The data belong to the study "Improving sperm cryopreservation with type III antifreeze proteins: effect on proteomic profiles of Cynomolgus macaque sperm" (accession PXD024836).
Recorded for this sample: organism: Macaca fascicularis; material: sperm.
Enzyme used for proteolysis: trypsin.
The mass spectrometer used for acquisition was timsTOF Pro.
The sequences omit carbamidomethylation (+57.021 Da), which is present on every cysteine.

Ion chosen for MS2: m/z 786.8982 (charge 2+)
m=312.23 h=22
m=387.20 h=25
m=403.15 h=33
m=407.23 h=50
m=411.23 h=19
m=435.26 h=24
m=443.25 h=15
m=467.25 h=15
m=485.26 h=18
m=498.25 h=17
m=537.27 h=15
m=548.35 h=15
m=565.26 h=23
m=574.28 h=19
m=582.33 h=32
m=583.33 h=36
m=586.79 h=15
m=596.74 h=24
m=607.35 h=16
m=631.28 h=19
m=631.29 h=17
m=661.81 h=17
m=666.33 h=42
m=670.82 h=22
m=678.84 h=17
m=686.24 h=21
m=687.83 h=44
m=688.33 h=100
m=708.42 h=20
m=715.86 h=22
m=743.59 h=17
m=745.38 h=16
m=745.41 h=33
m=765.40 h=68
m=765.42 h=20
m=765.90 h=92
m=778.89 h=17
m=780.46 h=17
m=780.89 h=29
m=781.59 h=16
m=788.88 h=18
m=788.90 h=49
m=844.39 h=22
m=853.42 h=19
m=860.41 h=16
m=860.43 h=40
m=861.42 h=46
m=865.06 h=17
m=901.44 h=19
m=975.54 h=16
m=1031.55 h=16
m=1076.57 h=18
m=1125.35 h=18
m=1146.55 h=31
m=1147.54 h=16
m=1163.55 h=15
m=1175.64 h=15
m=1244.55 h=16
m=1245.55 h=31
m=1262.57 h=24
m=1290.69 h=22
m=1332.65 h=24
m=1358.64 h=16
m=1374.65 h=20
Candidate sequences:
1) VVLDDK[+43.0058]DYFLFR 90%
Modifications: carbamylation on K6
Explained intensity: 16%
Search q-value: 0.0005
Neutral mass: 1571.782 Da
Residues whose order the peaks leave open: Y8-R12
Ions assigned:
m=312.23 h=22 b3
m=387.20 h=25 ?
m=403.15 h=33 ?
m=407.23 h=50 ?
m=411.23 h=19 ?
m=435.26 h=24 ?
m=443.25 h=15 ?
m=467.25 h=15 ?
m=485.26 h=18 ?
m=498.25 h=17 ?
m=537.27 h=15 ?
m=548.35 h=15 ?
m=565.26 h=23 ?
m=574.28 h=19 ?
m=582.33 h=32 ?
m=583.33 h=36 ?
m=586.79 h=15 ?
m=596.74 h=24 ?
m=607.35 h=16 ?
m=631.28 h=19 ?
m=631.29 h=17 y9^2+
m=661.81 h=17 ?
m=666.33 h=42 ?
m=670.82 h=22 ?
m=678.84 h=17 y10-18^2+
m=686.24 h=21 ?
m=687.83 h=44 y10^2+
m=688.33 h=100 ?
m=708.42 h=20 ?
m=715.86 h=22 ?
m=743.59 h=17 ?
m=745.38 h=16 ?
m=745.41 h=33 y5
m=765.40 h=68 ?
m=765.42 h=20 ?
m=765.90 h=92 ?
m=778.89 h=17 ?
m=780.46 h=17 ?
m=780.89 h=29 ?
m=781.59 h=16 ?
m=788.88 h=18 ?
m=788.90 h=49 ?
m=844.39 h=22 ?
m=853.42 h=19 ?
m=860.41 h=16 ?
m=860.43 h=40 y6
m=861.42 h=46 ?
m=865.06 h=17 ?
m=901.44 h=19 ?
m=975.54 h=16 ?
m=1031.55 h=16 y7
m=1076.57 h=18 ?
m=1125.35 h=18 ?
m=1146.55 h=31 y8
m=1147.54 h=16 ?
m=1163.55 h=15 ?
m=1175.64 h=15 ?
m=1244.55 h=16 y9-17
m=1245.55 h=31 ?
m=1262.57 h=24 ?
m=1290.69 h=22 ?
m=1332.65 h=24 ?
m=1358.64 h=16 ?
m=1374.65 h=20 y10